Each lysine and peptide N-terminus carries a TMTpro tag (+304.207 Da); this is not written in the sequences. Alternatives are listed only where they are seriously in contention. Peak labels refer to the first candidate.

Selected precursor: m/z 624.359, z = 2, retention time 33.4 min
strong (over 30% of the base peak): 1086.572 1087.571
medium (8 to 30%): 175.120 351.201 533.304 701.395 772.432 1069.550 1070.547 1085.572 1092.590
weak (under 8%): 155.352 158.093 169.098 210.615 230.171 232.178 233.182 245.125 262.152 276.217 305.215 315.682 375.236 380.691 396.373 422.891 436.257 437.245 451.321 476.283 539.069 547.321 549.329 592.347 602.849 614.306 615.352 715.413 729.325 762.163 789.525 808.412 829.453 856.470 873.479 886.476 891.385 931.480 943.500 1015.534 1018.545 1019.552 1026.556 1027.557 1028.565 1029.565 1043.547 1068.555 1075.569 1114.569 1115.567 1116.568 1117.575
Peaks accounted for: 175.120 y_1, 262.152 y_2, 375.236 y_3, 547.321 y_5, 715.413 y_7, 829.453 y_9, 886.476 y_10, 476.283 b_3, 533.304 b_4, 701.395 b_6, 772.432 b_7, 873.479 b_8, 158.093 y_1-NH3, 245.125 y_2-NH3, 615.352 parent-H2O(2+), 305.215 cleaved tag
Ranked matches:
1) GGGGPAATLSR, 99%
Molecular formula: C46[13C]7H91N15[15N]2O17; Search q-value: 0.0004; Precursor neutral mass: 1246.703 Da

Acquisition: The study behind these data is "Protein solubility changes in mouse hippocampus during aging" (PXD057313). The sample was sourced from Mus musculus. Sample details: run type: fraction series; material: hippocampus; fraction: 34. Proteins were proteolysed with trypsin. These are HCD spectra acquired on Orbitrap Exploris 480.